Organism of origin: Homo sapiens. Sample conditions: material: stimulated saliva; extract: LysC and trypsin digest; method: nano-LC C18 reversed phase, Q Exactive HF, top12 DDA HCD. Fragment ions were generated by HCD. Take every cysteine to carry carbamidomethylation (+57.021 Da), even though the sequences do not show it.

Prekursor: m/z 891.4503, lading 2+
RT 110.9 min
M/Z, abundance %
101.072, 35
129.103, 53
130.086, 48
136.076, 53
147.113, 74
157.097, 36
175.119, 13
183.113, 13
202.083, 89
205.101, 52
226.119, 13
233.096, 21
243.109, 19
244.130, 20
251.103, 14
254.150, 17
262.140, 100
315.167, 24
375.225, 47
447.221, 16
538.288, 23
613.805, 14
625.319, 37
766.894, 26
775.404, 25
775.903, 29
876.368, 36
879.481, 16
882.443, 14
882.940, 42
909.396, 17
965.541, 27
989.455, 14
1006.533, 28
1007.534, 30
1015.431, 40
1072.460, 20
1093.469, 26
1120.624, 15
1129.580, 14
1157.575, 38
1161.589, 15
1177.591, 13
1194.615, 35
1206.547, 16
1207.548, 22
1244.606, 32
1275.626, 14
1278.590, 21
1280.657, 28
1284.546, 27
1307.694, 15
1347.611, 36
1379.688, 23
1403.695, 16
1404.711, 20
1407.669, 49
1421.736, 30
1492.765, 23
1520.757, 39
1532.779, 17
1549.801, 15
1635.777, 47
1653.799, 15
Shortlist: {"TMQNLNDRLASYLDK": "99%"}
PTMs: none; Monoisotopic mass: 1780.8778 Da; Precursor mass error: +4.6 ppm; Measured neutral mass: 1780.886 Da; Stretches of unproven order: T1-M2, N6-D7, R8-A10
Explained peaks: 101.07 -> Q immonium; 129.10 -> y1-18; 130.09 -> y1-17; 136.08 -> Y immonium; 147.11 -> y1; 205.10 -> a2; 233.10 -> b2; 243.11 -> internal QN; 244.13 -> y2-18; 251.10 -> internal SY; 262.14 -> y2; 375.23 -> y3; 538.29 -> y4; 613.81 -> b11-18^2; 625.32 -> y5; 766.89 -> y13-17^2; 775.40 -> y13^2; 775.90 -> y13^2 13C; 882.44 -> precursor-18^2; 882.94 -> precursor-17^2; 965.54 -> y8; 1129.58 -> a10; 1157.58 -> b10; 1177.59 -> y10-17; 1194.62 -> y10; 1244.61 -> b11; 1307.69 -> y11; 1404.71 -> y12-17; 1407.67 -> b12; 1421.74 -> y12; 1492.77 -> a13; 1520.76 -> b13; 1532.78 -> y13-17; 1549.80 -> y13; 1635.78 -> b14